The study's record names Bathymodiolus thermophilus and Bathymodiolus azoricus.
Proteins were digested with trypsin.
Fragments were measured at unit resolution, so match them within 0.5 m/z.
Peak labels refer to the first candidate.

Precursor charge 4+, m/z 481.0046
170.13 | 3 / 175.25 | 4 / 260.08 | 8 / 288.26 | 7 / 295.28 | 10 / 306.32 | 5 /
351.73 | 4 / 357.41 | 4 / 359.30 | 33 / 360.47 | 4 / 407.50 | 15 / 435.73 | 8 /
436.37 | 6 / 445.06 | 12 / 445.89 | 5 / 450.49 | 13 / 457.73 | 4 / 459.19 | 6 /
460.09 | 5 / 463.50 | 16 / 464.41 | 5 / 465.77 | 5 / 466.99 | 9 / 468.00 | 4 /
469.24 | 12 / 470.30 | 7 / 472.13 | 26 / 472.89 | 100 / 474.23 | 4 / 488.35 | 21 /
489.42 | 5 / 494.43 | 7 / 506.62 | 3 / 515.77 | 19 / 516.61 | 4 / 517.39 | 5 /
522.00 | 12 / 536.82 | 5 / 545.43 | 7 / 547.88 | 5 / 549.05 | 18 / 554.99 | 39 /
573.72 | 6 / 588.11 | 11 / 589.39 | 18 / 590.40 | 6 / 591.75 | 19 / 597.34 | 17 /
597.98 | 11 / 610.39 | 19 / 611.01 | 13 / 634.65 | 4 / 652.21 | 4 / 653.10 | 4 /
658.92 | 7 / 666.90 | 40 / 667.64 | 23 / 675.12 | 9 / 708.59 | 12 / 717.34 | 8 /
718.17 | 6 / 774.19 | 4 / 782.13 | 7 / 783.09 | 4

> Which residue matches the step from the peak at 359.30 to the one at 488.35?
A residue mass of 129.04, that of glutamate (E), matches the observed gap of 129.05.

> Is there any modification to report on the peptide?
No, none.

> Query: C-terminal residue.
That is arginine (R).

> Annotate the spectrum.
175.25 y1+ +R | 288.26 y2+ +I | 359.30 y3+ +A | 488.35 y4+ +E | 589.39 y5+ +T | 295.28 y5++ | 465.77 y8++ +LDI | 675.12 y12++ | 450.49 y12+++ | 554.99 y15+++ +LSI | 260.08 b2+ +MQ | 610.39 b11++ | 407.50 b11+++ | 666.90 b12++ +I | 782.13 b14++ +TE | 708.59 b13-H2O++ | 717.34 b7+ or b13++ | 360.47 y3+ iso1 | 489.42 y4+ iso1 | 590.40 y5+ iso1

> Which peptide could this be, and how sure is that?
#1 MQLSISGHHLDITEAIR [0.99]

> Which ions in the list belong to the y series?
y1, y2, y3, y4, y5, y8, y12 and y15.

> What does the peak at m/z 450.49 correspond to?
m/z 450.49 is labelled y12+++, which refers to the last 12 residues (SGHHLDITEAIR), charge 3+.

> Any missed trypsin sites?
None present.